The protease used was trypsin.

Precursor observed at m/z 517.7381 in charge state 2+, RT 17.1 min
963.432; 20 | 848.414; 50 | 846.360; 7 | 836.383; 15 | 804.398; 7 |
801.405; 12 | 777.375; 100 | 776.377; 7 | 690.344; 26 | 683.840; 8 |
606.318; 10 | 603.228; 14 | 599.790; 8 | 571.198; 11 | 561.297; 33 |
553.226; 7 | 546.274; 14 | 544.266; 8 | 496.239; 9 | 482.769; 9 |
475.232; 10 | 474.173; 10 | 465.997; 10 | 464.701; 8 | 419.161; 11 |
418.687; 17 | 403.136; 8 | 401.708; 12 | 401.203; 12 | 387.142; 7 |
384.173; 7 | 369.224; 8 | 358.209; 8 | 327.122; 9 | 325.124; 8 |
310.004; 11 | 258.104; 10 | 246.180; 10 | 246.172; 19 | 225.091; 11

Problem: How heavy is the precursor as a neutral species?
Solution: M = (m/z − 1.00728) × 2 = 1033.462 Da.

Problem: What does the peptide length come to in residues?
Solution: The peptide is 9 residues long.

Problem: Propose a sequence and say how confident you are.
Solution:
1) ADASEWEVK	firm

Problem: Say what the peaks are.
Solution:
y2 246.18
y4 561.30
y5 690.34
y6 777.38
y7 848.41
y8 963.43
b3 258.10
b5 474.17
y4-NH3 544.27
b4-H2O 327.12

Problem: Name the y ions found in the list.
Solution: y2, y4, y5, y6, y7 and y8.

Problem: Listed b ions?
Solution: b3 and b5.

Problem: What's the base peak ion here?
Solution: The signal at m/z 777.375 corresponds to y6, namely the last 6 residues (SEWEVK), charge 1+.

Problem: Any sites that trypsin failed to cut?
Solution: Missed cleavages: none.